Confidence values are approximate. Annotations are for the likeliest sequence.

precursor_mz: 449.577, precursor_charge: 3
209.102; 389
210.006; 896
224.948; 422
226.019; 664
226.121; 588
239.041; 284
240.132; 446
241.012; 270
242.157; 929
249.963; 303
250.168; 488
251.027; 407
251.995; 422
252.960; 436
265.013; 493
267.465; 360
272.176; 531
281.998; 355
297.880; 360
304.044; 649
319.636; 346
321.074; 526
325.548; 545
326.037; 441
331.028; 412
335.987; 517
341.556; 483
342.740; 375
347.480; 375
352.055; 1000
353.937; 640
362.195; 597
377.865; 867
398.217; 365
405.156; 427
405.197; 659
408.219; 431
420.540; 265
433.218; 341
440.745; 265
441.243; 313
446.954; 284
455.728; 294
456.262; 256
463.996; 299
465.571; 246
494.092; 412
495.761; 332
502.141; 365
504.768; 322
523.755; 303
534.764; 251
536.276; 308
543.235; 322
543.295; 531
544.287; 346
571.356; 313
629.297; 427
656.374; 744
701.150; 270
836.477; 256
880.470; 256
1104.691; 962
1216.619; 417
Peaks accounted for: [(272.176, "y2"), (456.262, "y4"), (543.295, "y5"), (656.374, "y6"), (880.470, "y8"), (440.745, "y8++"), (504.768, "y9++"), (495.761, "y9-H2O++"), (544.287, "y10-H2O++"), (1216.619, "y11-NH3"), (536.276, "b5-H2O")]
Candidate: IQPQSHISSPPR
Certainty: good
Chemical formula: C58H95N19O18 | Explained intensity: 15% | Bonds covered: 6 of 11 | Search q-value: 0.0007 | From protein: Uncharacterized protein YBR225W (YBR225W, P38321) | Species: Saccharomyces cerevisiae | Measured neutral mass: 1345.709 Da

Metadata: The sample analysed here came from Saccharomyces cerevisiae. The study screens yeast for factors in mitochondrial ribosome-associated quality control and asks how Pth2, an outer mitochondrial membrane peptidyl-tRNA hydrolase, affects aggregation of CAT-tailed mitochondrial proteins. Sample conditions: material: cells; treatment: GFP-Trap pull-down of NS-mtGFP; medium: SLac-Ura with 0.5% galactose; time: 20 h growth; extract: on-bead tryptic digest. The sample was digested using trypsin. Data were collected on impact II. The peak lists were processed by MaxQuant, which moves fragments of known charge to their 1+ m/z.